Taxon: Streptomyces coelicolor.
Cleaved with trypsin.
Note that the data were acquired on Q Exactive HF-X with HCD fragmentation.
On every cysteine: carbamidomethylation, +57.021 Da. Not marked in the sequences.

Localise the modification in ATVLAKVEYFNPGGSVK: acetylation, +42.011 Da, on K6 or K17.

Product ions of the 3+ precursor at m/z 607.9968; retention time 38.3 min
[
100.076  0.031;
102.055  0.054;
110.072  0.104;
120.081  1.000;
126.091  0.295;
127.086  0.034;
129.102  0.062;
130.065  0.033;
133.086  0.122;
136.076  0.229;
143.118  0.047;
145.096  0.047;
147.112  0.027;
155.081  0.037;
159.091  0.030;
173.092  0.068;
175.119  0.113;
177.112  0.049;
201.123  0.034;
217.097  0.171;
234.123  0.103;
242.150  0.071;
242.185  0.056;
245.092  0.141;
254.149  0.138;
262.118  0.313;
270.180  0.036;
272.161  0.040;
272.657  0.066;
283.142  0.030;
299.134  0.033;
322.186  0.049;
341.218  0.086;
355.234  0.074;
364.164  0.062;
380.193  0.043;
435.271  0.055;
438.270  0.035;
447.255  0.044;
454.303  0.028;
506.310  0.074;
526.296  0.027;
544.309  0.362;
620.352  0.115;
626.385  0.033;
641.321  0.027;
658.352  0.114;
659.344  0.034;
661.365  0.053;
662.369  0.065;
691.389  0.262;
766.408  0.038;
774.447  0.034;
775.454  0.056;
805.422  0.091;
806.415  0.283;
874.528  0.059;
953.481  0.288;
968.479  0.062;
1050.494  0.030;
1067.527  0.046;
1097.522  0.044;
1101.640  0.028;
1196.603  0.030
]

y6++ at 272.657, y6 at 544.309 and y8 at 805.422 will fit K6 but will not fit K17. It is on K6, making the peptide ATVLAK[Acetyl]VEYFNPGGSVK.

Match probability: 0.99
Fragment matches:
147.112,y1
447.255,y5
544.309,y6
272.657,y6++
658.352,y7
805.422,y8
968.479,y9
1097.522,y10
1196.603,y11
173.092,b2
272.161,b3
626.385,b6
129.102,y1-H2O
526.296,y6-H2O
641.321,y7-NH3
155.081,b2-H2O
254.149,b3-H2O
438.270,b5-H2O
145.096,a2
299.134,int PGGS
341.218,int AK[Acetyl]V
355.234,int LAK[Acetyl]
454.303,int VLAK[Acetyl]
102.055,imm(E)
120.081,imm(F)
126.091,imm(K(ac)-NH3)
136.076,imm(Y)
143.118,imm(K(ac))